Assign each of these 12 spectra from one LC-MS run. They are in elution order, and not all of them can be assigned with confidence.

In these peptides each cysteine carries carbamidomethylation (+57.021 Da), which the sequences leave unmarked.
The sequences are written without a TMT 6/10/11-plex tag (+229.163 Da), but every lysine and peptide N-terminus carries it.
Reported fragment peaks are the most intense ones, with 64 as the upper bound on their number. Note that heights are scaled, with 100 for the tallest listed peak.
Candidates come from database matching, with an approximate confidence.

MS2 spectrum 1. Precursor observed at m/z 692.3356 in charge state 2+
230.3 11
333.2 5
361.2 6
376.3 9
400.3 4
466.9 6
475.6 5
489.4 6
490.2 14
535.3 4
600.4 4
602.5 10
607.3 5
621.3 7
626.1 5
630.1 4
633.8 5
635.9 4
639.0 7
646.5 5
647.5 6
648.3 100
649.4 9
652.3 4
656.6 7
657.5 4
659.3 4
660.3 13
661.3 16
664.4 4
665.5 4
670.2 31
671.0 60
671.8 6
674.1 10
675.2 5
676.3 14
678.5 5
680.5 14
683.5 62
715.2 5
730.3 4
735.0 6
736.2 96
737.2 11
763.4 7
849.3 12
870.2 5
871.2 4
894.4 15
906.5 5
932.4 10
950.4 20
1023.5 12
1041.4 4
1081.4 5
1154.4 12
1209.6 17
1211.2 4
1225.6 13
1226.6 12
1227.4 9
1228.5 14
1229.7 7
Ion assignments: [(535.3, "y4"), (648.3, "y5"), (763.4, "y6"), (894.4, "y7"), (1023.5, "y8"), (361.2, "b1"), (490.2, "b2"), (621.3, "b3"), (736.2, "b4"), (849.3, "b5"), (950.4, "b6"), (1081.4, "b7"), (1209.6, "b8"), (932.4, "b6-H2O"), (333.2, "a1"), (683.5, "prec-H2O^2"), (649.4, "y5+i"), (737.2, "b4+i")]
Assignment: MEMDLTMQR [firm]
PTMs: only the fixed ones | Mass error: +0.5 ppm | Intensity explained: 51% | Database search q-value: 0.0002 | Organism: Mus musculus

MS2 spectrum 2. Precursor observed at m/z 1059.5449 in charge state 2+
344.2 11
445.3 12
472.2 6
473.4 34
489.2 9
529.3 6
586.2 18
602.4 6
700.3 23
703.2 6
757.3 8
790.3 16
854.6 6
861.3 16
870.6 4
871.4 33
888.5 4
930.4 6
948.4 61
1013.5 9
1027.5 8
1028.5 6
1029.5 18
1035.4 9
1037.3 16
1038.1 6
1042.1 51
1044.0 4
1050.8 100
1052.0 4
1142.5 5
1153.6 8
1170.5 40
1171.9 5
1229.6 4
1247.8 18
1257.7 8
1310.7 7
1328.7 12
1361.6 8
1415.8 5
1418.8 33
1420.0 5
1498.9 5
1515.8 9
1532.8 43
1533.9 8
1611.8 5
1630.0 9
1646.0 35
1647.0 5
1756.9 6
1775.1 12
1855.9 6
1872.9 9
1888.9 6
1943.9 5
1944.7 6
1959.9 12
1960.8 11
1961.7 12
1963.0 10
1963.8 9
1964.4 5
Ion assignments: [(489.2, "y4"), (602.4, "y5"), (703.2, "y6"), (790.3, "y7"), (861.3, "y8"), (948.4, "y9"), (1247.8, "y11"), (1361.6, "y12"), (1418.8, "y13"), (1532.8, "y14"), (1646.0, "y15"), (1775.1, "y16"), (344.2, "b1"), (473.4, "b2"), (586.2, "b3"), (700.3, "b4"), (757.3, "b5"), (871.4, "b6"), (1170.5, "b8"), (1257.7, "b9"), (1328.7, "b10"), (1415.8, "b11"), (1630.0, "b13"), (1872.9, "b15"), (1943.9, "b16"), (472.2, "y4-NH3"), (930.4, "y9-H2O"), (1515.8, "y14-NH3"), (1756.9, "y16-H2O"), (854.6, "b6-NH3"), (1153.6, "b8-NH3"), (1310.7, "b10-H2O"), (1498.9, "b12-H2O"), (1611.8, "b13-H2O"), (1855.9, "b15-NH3"), (445.3, "a2"), (1029.5, "a7"), (1142.5, "a8"), (1050.8, "prec-H2O^2"), (1420.0, "y13+i"), (1533.9, "y14+i"), (1647.0, "y15+i")]
Assignment: NEINGNWISASTINEAR [firm]
PTMs: only the fixed ones | Mass error: +2.3 ppm | Intensity explained: 77% | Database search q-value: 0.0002 | Organism: Mus musculus

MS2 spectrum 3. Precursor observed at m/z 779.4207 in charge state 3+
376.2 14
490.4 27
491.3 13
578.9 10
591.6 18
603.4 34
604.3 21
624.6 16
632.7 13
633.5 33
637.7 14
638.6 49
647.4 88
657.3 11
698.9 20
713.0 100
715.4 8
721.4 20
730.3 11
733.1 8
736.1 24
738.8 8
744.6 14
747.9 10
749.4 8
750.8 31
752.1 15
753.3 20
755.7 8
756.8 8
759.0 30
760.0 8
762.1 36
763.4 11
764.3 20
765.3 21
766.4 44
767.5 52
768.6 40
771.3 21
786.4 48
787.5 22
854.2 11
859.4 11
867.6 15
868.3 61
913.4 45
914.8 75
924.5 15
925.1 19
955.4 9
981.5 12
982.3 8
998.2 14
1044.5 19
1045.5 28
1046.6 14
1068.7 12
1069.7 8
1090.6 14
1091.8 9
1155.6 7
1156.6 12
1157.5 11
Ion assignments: [(376.2, "y1"), (490.4, "y2"), (603.4, "y3"), (766.4, "y4"), (913.4, "y5"), (1044.5, "y6"), (657.3, "b4"), (786.4, "b5"), (1068.7, "b8"), (1155.6, "b9"), (867.6, "b13^2"), (749.4, "y4-NH3"), (787.5, "b5+i"), (1069.7, "b8+i")]
Assignment: IVSQEPANSHMFYLNK [firm]
PTMs: only the fixed ones | Mass error: +0.1 ppm | Intensity explained: 22% | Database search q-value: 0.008 | Organism: Mus musculus

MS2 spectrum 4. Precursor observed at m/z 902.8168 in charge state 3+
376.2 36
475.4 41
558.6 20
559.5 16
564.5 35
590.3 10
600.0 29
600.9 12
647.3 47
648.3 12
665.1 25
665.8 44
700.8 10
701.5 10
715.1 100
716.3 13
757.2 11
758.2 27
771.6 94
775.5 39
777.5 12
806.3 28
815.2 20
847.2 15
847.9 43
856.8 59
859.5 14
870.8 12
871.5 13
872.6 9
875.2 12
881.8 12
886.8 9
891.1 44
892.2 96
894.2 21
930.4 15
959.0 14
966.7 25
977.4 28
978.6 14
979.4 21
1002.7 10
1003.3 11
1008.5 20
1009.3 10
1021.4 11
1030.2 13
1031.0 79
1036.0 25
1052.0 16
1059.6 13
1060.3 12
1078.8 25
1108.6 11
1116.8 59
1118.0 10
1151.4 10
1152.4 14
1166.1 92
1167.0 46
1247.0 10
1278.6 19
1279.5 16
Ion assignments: [(376.2, "y1"), (475.4, "y2"), (590.3, "y3"), (647.3, "y4"), (775.5, "y5"), (977.4, "y7"), (1078.8, "y8"), (1278.6, "y10"), (564.5, "b8^2"), (600.0, "b9^2"), (665.8, "b10^2"), (715.1, "b11^2"), (771.6, "b12^2"), (815.2, "b13^2"), (966.7, "b16^2"), (1116.8, "b19^2"), (1166.1, "b20^2"), (892.2, "b15-H2O^2"), (648.3, "y4+i"), (978.6, "y7+i"), (1279.5, "y10+i")]
Assignment: QAEVLGYHAMVLSTAMQGDVK [firm]
PTMs: only the fixed ones | Mass error: -0.0 ppm | Intensity explained: 52% | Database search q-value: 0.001 | Organism: Mus musculus

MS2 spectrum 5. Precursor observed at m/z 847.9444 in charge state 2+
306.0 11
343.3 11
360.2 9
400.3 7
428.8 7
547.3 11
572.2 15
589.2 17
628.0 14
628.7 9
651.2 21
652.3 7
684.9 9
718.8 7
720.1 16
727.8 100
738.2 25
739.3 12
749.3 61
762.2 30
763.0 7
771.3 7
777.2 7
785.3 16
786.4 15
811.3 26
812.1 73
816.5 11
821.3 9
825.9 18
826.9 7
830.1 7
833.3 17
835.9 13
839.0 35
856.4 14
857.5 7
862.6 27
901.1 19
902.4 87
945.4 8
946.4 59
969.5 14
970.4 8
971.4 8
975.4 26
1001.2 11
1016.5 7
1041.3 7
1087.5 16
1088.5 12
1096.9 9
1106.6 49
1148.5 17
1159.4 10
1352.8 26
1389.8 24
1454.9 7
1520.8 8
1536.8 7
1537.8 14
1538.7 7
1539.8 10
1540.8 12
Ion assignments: [(306.0, "y2"), (589.2, "y5"), (720.1, "y6"), (833.3, "y7"), (946.4, "y8"), (1148.5, "y10"), (1352.8, "y12"), (343.3, "b1"), (400.3, "b2"), (547.3, "b3"), (749.3, "b5"), (862.6, "b6"), (975.4, "b7"), (1106.6, "b8"), (1389.8, "b11"), (1520.8, "b12"), (572.2, "y5-NH3"), (839.0, "prec-H2O^2")]
Assignment: LGFSDIIMPGEMR [firm]
PTMs: only the fixed ones | Mass error: +0.5 ppm | Intensity explained: 36% | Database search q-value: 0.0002 | Organism: Mus musculus

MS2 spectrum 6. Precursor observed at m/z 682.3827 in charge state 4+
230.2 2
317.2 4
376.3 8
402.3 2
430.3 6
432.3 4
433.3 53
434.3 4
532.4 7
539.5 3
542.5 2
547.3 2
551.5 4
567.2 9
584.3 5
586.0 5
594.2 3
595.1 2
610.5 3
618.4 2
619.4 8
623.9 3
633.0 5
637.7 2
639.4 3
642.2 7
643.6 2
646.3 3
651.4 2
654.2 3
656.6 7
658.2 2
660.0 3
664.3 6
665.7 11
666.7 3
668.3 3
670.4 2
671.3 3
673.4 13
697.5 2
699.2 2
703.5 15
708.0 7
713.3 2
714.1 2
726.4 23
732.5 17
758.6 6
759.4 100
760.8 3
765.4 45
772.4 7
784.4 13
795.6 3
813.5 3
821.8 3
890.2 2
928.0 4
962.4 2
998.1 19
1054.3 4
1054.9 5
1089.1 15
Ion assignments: [(376.3, "y1"), (433.3, "y2"), (532.4, "y3"), (619.4, "y4"), (732.5, "y5"), (402.3, "y6^2"), (651.4, "b13^2"), (708.0, "b14^2"), (765.4, "b15^2"), (639.4, "b5-H2O"), (784.4, "b7-NH3"), (1089.1, "b22-H2O^2"), (998.1, "b20^2 or y19-H2O^2"), (434.3, "y2+i")]
Assignment: GLSLGGSDGGASILDLHSGALSVGK [firm]
PTMs: only the fixed ones | Mass error: +0.0 ppm | Intensity explained: 38% | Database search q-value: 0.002 | Organism: Mus musculus

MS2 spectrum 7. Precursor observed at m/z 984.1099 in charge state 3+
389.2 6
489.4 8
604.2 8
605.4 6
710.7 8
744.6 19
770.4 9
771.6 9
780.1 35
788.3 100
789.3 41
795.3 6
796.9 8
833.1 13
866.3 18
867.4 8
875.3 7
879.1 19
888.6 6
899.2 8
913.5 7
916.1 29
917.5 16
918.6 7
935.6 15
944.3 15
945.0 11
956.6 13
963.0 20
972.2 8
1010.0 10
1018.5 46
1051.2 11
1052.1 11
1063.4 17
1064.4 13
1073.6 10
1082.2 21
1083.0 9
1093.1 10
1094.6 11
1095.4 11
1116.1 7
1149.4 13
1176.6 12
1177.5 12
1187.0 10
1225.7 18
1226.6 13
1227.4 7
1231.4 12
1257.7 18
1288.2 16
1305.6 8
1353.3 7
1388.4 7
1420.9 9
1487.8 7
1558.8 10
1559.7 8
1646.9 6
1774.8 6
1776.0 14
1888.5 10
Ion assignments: [(604.2, "y6"), (788.3, "y8"), (916.1, "y9"), (1063.4, "y10"), (1176.6, "y11"), (1305.6, "y12"), (866.3, "b6"), (1094.6, "b8"), (1225.7, "b9"), (1487.8, "b11"), (1558.8, "b12"), (780.1, "b12^2"), (1774.8, "b14"), (944.3, "b15^2"), (1082.2, "b17^2"), (1353.3, "b23^2"), (1388.4, "b24^2"), (899.2, "y9-NH3"), (796.9, "y15-H2O^2"), (935.6, "b15-H2O^2"), (789.3, "y8+i"), (867.4, "b6+i"), (1064.4, "y10+i"), (1226.6, "b9+i"), (1559.7, "b12+i")]
Assignment: MFTSGIDLMDM(ox)ASELM(ox)QPSGDDAAR [fair]; MFTSGIDLM(ox)DMASELM(ox)QPSGDDAAR [speculative]
The peaks do not settle the modification site.
Organism: Mus musculus

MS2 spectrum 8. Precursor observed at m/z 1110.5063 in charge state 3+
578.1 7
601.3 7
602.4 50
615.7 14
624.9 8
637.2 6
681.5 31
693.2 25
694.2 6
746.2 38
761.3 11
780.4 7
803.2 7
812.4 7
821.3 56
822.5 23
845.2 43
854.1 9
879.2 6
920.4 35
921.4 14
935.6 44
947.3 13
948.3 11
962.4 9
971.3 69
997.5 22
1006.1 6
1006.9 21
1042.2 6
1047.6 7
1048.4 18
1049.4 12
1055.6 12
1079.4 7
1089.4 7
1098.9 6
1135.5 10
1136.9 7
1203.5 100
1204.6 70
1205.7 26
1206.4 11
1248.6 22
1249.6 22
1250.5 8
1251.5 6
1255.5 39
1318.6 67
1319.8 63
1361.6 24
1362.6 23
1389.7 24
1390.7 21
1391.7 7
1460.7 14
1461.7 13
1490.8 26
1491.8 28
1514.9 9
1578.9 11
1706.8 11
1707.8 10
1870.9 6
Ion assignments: [(578.1, "y4"), (693.2, "y5"), (821.3, "y6"), (920.4, "y7"), (1203.5, "y9"), (602.4, "y9^2"), (1318.6, "y10"), (1389.7, "y11"), (1460.7, "y12"), (812.4, "y13^2"), (601.3, "b4"), (761.3, "b5"), (947.3, "b6"), (1048.4, "b7"), (1135.5, "b8"), (1248.6, "b9"), (624.9, "b9^2"), (1361.6, "b10"), (681.5, "b10^2"), (1490.8, "b11"), (1706.8, "b13"), (854.1, "b13^2"), (935.6, "b14^2"), (971.3, "b15^2"), (1006.9, "b16^2"), (1255.5, "b20^2"), (845.2, "b13-H2O^2"), (997.5, "b16-H2O^2"), (962.4, "b15-H2O^2 or b15-NH3^2"), (694.2, "y5+i"), (921.4, "y7+i"), (1049.4, "b7+i"), (1204.6, "y9+i"), (1362.6, "b10+i"), (1390.7, "y11+i"), (1461.7, "y12+i"), (1491.8, "b11+i"), (1707.8, "b13+i")]
Assignment: DAANCWTSLLESEYAADPWVQDQM(ox)QR [firm]
PTMs: oxidation on M24 | Mass error: +0.1 ppm | Intensity explained: 75% | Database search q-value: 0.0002 | Organism: Mus musculus

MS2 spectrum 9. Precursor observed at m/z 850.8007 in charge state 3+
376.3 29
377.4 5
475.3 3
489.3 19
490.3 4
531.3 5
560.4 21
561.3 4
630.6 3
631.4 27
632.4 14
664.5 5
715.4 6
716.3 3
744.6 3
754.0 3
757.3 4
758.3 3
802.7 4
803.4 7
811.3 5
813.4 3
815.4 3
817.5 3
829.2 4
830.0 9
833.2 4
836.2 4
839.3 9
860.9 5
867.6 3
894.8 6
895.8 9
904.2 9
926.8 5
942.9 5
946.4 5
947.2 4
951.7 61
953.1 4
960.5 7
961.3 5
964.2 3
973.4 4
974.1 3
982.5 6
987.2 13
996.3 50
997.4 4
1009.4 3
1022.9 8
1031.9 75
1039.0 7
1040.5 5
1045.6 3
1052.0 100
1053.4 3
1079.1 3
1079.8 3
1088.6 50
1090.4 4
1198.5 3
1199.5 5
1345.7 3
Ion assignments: [(376.3, "y1"), (489.3, "y2"), (560.4, "y3"), (631.4, "y4"), (1045.6, "y8"), (531.3, "b3"), (715.4, "b5"), (1040.5, "b8"), (1198.5, "b10"), (1345.7, "b11"), (904.2, "b15^2"), (960.5, "b16^2"), (996.3, "b17^2"), (1031.9, "b18^2"), (1088.6, "b19^2"), (1052.0, "y18-H2O^2"), (951.7, "b16-H2O^2"), (987.2, "b17-H2O^2"), (1022.9, "b18-H2O^2 or b18-NH3^2"), (377.4, "y1+i"), (490.3, "y2+i"), (561.3, "y3+i"), (632.4, "y4+i"), (716.3, "b5+i")]
Assignment: LSTPSPLDGTFCVDSIAALK [firm]
PTMs: only the fixed ones | Mass error: -0.5 ppm | Intensity explained: 75% | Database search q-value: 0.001 | Organism: Mus musculus

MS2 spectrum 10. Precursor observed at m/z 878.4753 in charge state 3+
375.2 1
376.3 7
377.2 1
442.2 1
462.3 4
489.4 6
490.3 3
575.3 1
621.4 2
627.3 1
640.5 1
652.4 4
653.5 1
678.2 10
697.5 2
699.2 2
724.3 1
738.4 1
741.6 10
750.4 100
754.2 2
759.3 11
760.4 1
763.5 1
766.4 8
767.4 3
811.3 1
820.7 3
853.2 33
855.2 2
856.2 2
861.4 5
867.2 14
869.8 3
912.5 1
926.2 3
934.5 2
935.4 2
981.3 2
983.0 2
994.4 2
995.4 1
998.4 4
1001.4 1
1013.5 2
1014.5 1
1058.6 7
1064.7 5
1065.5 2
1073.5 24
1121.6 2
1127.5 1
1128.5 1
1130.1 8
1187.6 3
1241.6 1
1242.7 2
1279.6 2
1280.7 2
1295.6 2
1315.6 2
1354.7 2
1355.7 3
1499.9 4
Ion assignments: [(376.3, "y1"), (489.4, "y2"), (652.4, "y3"), (766.4, "y4"), (1279.6, "y9"), (1354.7, "b9"), (678.2, "b9^2"), (1073.5, "b16^2"), (462.3, "a2"), (377.2, "y1+i"), (653.5, "y3+i"), (767.4, "y4+i"), (1280.7, "y9+i")]
Assignment: LFTFQFNNLGNNDINYIK [good]
PTMs: only the fixed ones | Mass error: -0.5 ppm | Intensity explained: 22% | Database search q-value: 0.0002 | Organism: Mus musculus

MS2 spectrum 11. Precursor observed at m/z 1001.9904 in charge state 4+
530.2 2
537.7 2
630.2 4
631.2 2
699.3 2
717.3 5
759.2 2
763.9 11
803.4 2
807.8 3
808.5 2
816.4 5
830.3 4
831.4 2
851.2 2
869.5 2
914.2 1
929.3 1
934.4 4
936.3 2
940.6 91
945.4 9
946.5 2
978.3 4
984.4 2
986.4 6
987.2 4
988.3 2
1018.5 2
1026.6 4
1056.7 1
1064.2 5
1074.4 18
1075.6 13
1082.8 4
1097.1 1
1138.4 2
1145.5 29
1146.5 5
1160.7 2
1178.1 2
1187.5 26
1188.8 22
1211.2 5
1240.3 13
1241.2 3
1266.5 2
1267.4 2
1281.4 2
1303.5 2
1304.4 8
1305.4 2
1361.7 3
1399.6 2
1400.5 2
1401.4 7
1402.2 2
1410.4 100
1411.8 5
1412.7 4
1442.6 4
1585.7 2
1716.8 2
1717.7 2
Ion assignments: [(816.4, "y7"), (986.4, "y9"), (1145.5, "y20^2"), (763.9, "y20^3"), (940.6, "y25^3"), (630.2, "b4"), (717.3, "b5"), (830.3, "b6"), (945.4, "b7"), (1074.4, "b8"), (1187.5, "b9"), (1399.6, "b11"), (1585.7, "b13"), (1716.8, "b14"), (1240.3, "y33^3 or b32^3"), (631.2, "b4+i"), (831.4, "b6+i"), (946.5, "b7+i"), (1075.6, "b8+i"), (1400.5, "b11+i"), (1717.7, "b14+i")]
Assignment: GIDDSLDEIPDGEMPQVDHLVFMVHGIGPVCDLR [good]
PTMs: only the fixed ones | Mass error: +0.1 ppm | Intensity explained: 51% | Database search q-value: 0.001 | Organism: Mus musculus

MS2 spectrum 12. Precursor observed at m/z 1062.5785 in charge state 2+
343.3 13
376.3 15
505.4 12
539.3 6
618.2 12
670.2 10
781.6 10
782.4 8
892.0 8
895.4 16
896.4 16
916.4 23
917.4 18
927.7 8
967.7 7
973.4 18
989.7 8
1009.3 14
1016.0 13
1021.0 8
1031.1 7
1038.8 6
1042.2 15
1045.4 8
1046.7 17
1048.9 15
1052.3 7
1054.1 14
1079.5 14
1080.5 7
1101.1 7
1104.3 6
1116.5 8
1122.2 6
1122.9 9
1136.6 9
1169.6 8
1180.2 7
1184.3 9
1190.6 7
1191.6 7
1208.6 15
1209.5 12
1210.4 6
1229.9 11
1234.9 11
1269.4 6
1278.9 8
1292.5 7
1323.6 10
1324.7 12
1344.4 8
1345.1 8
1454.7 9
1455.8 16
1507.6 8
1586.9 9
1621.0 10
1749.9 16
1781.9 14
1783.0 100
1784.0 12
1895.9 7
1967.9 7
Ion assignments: [(376.3, "y1"), (505.4, "y2"), (618.2, "y3"), (781.6, "y4"), (895.4, "y5"), (1079.5, "y7"), (1208.6, "y8"), (1323.6, "y9"), (1454.7, "y10"), (1781.9, "y13"), (892.0, "y13^2"), (343.3, "b1"), (539.3, "b3"), (670.2, "b4"), (916.4, "b6"), (1045.4, "b7"), (1116.5, "b8"), (1190.6, "y8-H2O"), (1080.5, "y7+i"), (1209.5, "y8+i")]
Assignment: LPVMMDEALNYLEK [firm]
PTMs: only the fixed ones | Mass error: +0.6 ppm | Intensity explained: 31% | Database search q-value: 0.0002 | Organism: Mus musculus

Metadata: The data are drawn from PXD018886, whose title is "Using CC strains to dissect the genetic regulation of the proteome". The sample comes from Mus musculus. Experimental condition: material: liver; strain: Collaborative Cross inbred strains (mixed); mixed: 10 Collaborative Cross mice of both sexes plus pooled reference channel. Digestion: trypsin. Acquisition details: instrument Orbitrap Fusion Lumos, fragmentation CID. The fragment scans are low resolution (about ±0.5 m/z).